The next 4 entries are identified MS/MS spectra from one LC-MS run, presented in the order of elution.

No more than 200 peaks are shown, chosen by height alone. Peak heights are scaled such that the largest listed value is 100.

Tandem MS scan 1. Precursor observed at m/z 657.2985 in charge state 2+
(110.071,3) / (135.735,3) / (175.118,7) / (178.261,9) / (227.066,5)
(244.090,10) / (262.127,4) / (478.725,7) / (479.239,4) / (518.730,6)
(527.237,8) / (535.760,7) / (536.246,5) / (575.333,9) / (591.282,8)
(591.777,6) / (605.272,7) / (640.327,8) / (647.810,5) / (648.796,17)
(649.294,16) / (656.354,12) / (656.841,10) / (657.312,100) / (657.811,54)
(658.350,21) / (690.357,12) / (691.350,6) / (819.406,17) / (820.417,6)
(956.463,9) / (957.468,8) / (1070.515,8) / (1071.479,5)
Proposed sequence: DQNHEDC[+71.0371]LLR
Match probability: 90%
Assigned peaks:
110.071  immonium H
175.118  y1
227.066  b2-NH3
244.090  b2
478.725  y7^2
527.237  y8-NH3^2
535.760  y8^2
575.333  y4
591.282  y9-NH3^2
648.796  precursor-NH3^2
649.294  precursor-NH3^2 iso1
690.357  y5
819.406  y6
820.417  y6 iso1
956.463  y7
957.468  y7 iso1
1070.515  y8

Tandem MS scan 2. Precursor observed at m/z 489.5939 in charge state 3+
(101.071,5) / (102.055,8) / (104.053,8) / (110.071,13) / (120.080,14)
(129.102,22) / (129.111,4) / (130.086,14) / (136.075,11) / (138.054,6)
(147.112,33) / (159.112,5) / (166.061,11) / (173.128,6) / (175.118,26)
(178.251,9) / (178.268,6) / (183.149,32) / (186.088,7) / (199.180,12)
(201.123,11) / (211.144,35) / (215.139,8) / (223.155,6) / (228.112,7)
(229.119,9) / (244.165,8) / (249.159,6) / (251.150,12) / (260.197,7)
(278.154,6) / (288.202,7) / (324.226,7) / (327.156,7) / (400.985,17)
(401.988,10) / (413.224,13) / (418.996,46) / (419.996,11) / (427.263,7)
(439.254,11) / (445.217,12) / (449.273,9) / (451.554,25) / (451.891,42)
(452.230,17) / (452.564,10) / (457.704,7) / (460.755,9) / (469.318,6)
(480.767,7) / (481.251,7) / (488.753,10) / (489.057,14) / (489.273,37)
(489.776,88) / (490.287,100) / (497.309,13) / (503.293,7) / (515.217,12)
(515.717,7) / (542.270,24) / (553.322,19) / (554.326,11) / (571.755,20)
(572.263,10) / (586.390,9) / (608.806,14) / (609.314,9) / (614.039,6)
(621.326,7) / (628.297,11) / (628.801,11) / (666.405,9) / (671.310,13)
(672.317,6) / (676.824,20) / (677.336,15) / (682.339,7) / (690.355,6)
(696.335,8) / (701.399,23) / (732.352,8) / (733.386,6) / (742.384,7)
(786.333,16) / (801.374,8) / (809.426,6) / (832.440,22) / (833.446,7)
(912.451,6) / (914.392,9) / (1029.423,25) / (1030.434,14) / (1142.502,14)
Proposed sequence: IHGQSFMLHQIR
Match probability: 95%
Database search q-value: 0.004
Assigned peaks:
101.071  immonium Q
104.053  immonium M
110.071  immonium H
120.080  immonium F
175.118  y1
223.155  a2
251.150  b2
288.202  y2
327.156  b6-NH3^2
553.322  y4
554.326  y4 iso1
608.806  y10^2
666.405  y5
677.336  y11^2
801.374  b7
Further peaks fit a co-eluting peptide: IPLIDQDEETHR/3 at m/z 489.25, with b2 211.144, b3 324.226, y3 413.224, y4 542.270, y5 671.310, y6 786.333, y7 914.392, y8 1029.423, y9 1142.502

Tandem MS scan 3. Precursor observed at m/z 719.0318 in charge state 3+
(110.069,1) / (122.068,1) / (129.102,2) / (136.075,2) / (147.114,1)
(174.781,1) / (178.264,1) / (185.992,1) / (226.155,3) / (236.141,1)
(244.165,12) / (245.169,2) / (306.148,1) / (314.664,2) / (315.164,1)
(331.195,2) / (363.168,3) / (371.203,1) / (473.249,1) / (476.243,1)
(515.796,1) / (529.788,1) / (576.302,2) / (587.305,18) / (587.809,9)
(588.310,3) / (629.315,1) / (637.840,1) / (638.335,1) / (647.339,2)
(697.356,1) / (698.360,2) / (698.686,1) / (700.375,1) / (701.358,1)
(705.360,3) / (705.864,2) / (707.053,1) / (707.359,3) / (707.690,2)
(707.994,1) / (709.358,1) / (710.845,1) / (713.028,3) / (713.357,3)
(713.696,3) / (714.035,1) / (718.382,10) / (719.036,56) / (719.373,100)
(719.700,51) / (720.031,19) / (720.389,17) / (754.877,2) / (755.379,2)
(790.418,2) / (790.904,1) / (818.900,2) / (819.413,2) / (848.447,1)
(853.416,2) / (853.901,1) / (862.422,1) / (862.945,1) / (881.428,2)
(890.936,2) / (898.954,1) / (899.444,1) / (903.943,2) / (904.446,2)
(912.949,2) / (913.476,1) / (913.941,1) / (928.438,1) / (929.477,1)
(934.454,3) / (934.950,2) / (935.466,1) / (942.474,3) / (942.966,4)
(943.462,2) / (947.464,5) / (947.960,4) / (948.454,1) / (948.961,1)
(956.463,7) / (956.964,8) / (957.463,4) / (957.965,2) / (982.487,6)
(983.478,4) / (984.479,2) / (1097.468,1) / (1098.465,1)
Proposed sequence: GRREEIFGLDTYAAGSTSPK
Match probability: 99%
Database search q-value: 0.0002
Assigned peaks:
129.102  y1-H2O
136.075  immonium Y
147.114  y1
226.155  y2-H2O
244.165  y2
245.169  y2 iso1
306.148  b5-NH3^2
314.664  b5^2
315.164  b5^2 iso1
331.195  y3
363.168  int. YAAG
371.203  b6^2
473.249  b8^2
529.788  b9^2
576.302  y6
587.305  b10^2
587.809  b10^2 iso1
588.310  b10^2 iso2
629.315  y7-H2O
637.840  b11^2
647.339  y7
700.375  y8-H2O
701.358  y8-NH3
710.845  b12-NH3^2
713.028  precursor-H2O^3
713.357  precursor-H2O^3 iso1
713.696  precursor-H2O^3 iso2
714.035  precursor-H2O^3 iso3
719.036  precursor^3
719.373  precursor^3 iso1
754.877  b13^2
755.379  b13^2 iso1
818.900  b15^2
853.416  b16-H2O^2
853.901  b16-NH3^2
862.422  b16^2
881.428  y9
903.943  b17-H2O^2
904.446  b17-H2O^2 iso1
912.949  b17^2
947.464  b18-H2O^2
947.960  b18-H2O^2 iso1
948.454  b18-H2O^2 iso2
948.961  b18-H2O^2 iso3
956.463  b18^2
956.964  b18^2 iso1
957.463  b18^2 iso2
957.965  b18^2 iso3
982.487  y10

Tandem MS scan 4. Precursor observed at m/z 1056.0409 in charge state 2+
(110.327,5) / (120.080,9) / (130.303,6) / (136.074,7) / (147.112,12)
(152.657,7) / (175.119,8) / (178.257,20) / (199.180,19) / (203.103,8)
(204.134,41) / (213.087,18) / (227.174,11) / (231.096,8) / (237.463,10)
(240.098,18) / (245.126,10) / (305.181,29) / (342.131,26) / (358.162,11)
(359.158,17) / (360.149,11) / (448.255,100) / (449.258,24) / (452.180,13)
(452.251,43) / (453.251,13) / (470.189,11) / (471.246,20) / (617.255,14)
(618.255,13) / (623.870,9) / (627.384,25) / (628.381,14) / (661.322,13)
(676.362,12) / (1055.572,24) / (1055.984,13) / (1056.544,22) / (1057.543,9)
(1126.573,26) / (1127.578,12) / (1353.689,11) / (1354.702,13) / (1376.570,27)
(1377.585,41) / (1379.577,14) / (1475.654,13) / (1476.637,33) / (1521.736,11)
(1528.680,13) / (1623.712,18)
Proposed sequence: ILEDLC[+71.0371]NISSLYEVPFGK
Match probability: 90%
Assigned peaks:
120.080  immonium F
136.074  immonium Y
147.112  y1
199.180  a2
204.134  y2
227.174  b2
358.162  int. LED
448.255  y4
449.258  y4 iso1
471.246  b4
676.362  y6
1126.573  y10
1127.578  y10 iso1
1353.689  y12
1354.702  y12 iso1

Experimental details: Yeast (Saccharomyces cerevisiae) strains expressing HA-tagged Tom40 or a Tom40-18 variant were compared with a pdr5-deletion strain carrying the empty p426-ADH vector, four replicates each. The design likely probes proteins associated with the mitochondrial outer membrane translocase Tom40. Sample details: organism: Saccharomyces cerevisiae. Digestion: trypsin. The spectra were recorded with HCD fragmentation.